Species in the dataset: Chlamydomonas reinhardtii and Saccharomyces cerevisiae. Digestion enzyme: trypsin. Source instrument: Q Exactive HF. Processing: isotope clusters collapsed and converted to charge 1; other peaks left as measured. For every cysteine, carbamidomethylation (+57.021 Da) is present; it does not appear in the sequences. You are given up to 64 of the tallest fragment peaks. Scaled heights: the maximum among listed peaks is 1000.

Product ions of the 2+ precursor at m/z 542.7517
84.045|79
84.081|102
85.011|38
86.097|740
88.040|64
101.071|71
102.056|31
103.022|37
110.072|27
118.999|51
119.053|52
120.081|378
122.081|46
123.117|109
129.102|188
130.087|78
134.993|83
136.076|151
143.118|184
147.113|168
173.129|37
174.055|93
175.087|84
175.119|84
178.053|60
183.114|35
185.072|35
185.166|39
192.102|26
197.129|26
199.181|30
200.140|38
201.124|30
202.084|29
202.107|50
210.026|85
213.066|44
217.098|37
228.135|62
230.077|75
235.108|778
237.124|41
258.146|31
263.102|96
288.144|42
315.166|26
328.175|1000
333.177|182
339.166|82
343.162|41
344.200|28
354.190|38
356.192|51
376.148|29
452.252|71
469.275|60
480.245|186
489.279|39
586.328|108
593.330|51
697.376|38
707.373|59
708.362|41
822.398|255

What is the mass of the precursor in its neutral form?
(m/z − 1.00728) × 2 = 1083.489 Da.

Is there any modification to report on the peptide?
No, none to report.

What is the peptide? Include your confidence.
DFDNLFGEK
Match confidence: confident, 99%

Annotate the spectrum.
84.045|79 imm E-H2O
84.081|102 imm K-NH3
85.011|38 ?
86.097|740 imm L/I
88.040|64 a1
101.071|71 ?
102.056|31 imm E
103.022|37 ?
110.072|27 ?
118.999|51 ?
119.053|52 ?
120.081|378 imm F
122.081|46 ?
123.117|109 ?
129.102|188 y1-H2O
130.087|78 y1-NH3
134.993|83 ?
136.076|151 ?
143.118|184 ?
147.113|168 y1
173.129|37 ?
174.055|93 ?
175.087|84 ?
175.119|84 ?
178.053|60 ?
183.114|35 ?
185.072|35 ?
185.166|39 ?
192.102|26 ?
197.129|26 ?
199.181|30 ?
200.140|38 int(NL-CO)
201.124|30 ?
202.084|29 int(DN-CO)
202.107|50 ?
210.026|85 ?
213.066|44 ?
217.098|37 ?
228.135|62 int(NL)
230.077|75 int(DN)
235.108|778 a2
237.124|41 ?
258.146|31 y2-H2O
263.102|96 b2
288.144|42 ?
315.166|26 y3-H2O
328.175|1000 ?
333.177|182 y3
339.166|82 ?
343.162|41 int(DNL)
344.200|28 ?
354.190|38 y6^2
356.192|51 ?
376.148|29 ?
452.252|71 ?
469.275|60 ?
480.245|186 y4
489.279|39 ?
586.328|108 ?
593.330|51 y5
697.376|38 ?
707.373|59 y6
708.362|41 ?
822.398|255 y7

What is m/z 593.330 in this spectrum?
The ion observed at m/z 593.330 is y5. It represents the last 5 residues (LFGEK), charge 1+.

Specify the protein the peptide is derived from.
Mitochondrial GTP/GDP carrier protein 1 (GGC1, P38988, Saccharomyces cerevisiae), residues 107 to 115.

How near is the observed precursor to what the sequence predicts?
+1.4 ppm, based on a calculated m/z of 542.7509.

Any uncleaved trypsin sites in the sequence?
Missed sites: 0.